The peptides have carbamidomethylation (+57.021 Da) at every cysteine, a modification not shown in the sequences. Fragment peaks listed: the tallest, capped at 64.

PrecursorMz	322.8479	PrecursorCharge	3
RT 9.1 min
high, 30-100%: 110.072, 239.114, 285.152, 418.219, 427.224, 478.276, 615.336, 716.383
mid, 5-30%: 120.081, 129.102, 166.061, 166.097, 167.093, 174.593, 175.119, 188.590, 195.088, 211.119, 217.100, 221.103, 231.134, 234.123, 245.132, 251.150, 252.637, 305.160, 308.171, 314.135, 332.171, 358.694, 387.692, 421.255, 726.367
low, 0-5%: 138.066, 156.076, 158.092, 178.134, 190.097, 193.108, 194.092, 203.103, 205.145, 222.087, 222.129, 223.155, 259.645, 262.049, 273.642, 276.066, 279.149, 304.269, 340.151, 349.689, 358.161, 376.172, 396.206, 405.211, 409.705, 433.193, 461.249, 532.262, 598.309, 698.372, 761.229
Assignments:
| m/z | ion |
|---|---|
| 175.119 | y1 +R |
| 421.255 | y3 +VF |
| 478.276 | y4 +G |
| 615.336 | y5 +H |
| 308.171 | y5++ |
| 716.383 | y6 +T |
| 358.694 | y6++ |
| 427.224 | y7++ +H |
| 285.152 | y7+++ |
| 251.150 | b2 +IH |
| 245.132 | b4++ +TH |
| 273.642 | b5++ +G |
| 158.092 | y1-NH3 |
| 305.160 | y2-NH3 |
| 461.249 | y4-NH3 |
| 598.309 | y5-NH3 |
| 698.372 | y6-H2O |
| 349.689 | y6-H2O++ |
| 418.219 | y7-H2O++ |
| 223.155 | a2 |
| 167.093 | int HG-CO |
| 195.088 | int HG |
| 211.119 | int HT-CO |
| 221.103 | int HT-H2O |
| 239.114 | int HT |
| 358.161 | int HTH-H2O |
| 376.172 | int HTH |
| 433.193 | int HTHG |
| 110.072 | imm. H |
| 120.081 | imm. F |
First choice: IHTHGVFR [firm, 99%]
PTMs: none; Formula: C44H67N15O10; Cleavages seen: 6 of 7; Protein: Wilms tumor protein (WT1, P19544); Protein positions: 288-295; Organism: Homo sapiens

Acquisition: Biological source: Homo sapiens. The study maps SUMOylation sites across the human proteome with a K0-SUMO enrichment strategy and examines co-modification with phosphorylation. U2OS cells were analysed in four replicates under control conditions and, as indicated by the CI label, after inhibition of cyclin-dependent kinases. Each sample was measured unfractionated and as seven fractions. Conditions of this sample: strain: U2OS; material: cells; extract: SUMO-modified peptides enriched; method: Q Exactive HF, fractionated; fraction: fraction 5. Protease used: trypsin. The fragmentation method was HCD.